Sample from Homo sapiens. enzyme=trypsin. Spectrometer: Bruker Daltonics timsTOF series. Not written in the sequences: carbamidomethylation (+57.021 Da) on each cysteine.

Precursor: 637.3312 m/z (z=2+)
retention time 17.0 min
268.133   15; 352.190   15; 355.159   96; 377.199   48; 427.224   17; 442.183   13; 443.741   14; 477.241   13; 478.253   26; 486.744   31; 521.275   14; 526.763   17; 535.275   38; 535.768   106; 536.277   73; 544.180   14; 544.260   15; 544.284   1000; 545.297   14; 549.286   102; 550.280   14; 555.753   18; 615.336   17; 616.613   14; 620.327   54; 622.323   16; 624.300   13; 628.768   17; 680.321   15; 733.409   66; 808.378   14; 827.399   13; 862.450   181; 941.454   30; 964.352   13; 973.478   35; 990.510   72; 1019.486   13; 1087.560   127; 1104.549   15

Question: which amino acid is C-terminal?
Lysine (K).

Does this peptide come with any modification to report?
Nope.

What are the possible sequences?
- SVPQELAATTEK	firm

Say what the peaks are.
internal PQE	355.159
y3	377.199
y4	478.253
y10-H2O²⁺	535.275
y10-NH3²⁺	535.768
y10²⁺	544.284
y5	549.286
y6	620.327
y7	733.409
y8	862.450
y9-NH3	973.478
y9	990.510
y10	1087.560

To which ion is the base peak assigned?
At m/z 544.284: y10²⁺, corresponding to the last 10 residues (PQELAATTEK), charge 2+.

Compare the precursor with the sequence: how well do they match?
Referenced to the computed m/z of 637.3353, the error is -6.5 ppm.

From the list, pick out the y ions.
y3, y4, y5, y6, y7, y8, y9 and y10.

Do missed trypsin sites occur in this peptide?
It has none.